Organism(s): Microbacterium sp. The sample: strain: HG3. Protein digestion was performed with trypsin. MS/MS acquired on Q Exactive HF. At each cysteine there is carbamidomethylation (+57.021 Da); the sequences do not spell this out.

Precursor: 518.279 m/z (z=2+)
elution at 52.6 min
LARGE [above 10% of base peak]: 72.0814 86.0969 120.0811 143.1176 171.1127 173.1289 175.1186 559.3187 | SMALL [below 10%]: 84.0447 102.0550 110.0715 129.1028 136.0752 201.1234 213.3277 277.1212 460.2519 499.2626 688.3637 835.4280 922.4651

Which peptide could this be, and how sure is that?
ISFQ(+0.98)VGVER
Certainty: almost certain, 99%

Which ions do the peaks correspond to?
72.08 imm(V), 84.04 imm(E-H2O), 86.10 imm(L/I), 102.06 imm(E), 120.08 imm(F), 173.13 a2, 175.12 y1, 201.12 b2, 460.25 y4, 559.32 y5, 688.36 y6, 835.43 y7, 922.47 y8